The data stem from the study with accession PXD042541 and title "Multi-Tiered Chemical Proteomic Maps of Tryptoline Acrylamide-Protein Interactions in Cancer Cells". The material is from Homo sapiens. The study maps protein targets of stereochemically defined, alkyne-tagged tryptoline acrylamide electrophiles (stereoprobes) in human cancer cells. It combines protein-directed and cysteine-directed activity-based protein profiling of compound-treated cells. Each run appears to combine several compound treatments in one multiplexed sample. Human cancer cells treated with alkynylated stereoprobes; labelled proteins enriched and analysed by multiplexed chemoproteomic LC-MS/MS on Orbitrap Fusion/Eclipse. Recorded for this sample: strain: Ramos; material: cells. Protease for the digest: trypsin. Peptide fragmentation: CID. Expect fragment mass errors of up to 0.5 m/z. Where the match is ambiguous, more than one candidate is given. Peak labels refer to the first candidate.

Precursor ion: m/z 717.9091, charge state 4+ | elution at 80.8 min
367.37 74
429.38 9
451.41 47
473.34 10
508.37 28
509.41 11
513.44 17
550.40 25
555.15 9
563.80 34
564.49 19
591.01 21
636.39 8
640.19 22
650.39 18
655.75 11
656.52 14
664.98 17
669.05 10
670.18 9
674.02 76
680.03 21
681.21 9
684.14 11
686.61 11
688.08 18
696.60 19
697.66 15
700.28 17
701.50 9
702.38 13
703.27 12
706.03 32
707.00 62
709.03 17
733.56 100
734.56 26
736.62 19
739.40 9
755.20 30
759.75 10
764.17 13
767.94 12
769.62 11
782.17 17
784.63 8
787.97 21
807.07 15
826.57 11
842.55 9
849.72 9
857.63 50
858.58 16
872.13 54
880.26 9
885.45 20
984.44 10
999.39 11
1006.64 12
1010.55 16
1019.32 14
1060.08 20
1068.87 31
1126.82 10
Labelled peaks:
367.37	y5++
451.41	y1
473.34	b2-H2O
508.37	y2
509.41	y2 iso1
636.39	y4
733.56	y5
734.56	y5 iso1
755.20	b13++
857.63	b6
858.58	b6 iso1
872.13	y16++
1006.64	y19++
1019.32	b19++
1068.87	b20++
1126.82	b9
Candidates:
- (+304.21)-SVPPATPATPTSPATVDAAVPGAGK(+304.21) (0.90)
Matched intensity: 39%; Backbone bonds with an ion: 8 of 24; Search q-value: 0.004; Source protein: Phostensin (PPP1R18, Q6NYC8); Protein positions: 479-503; Precursor neutral mass: 2867.607 Da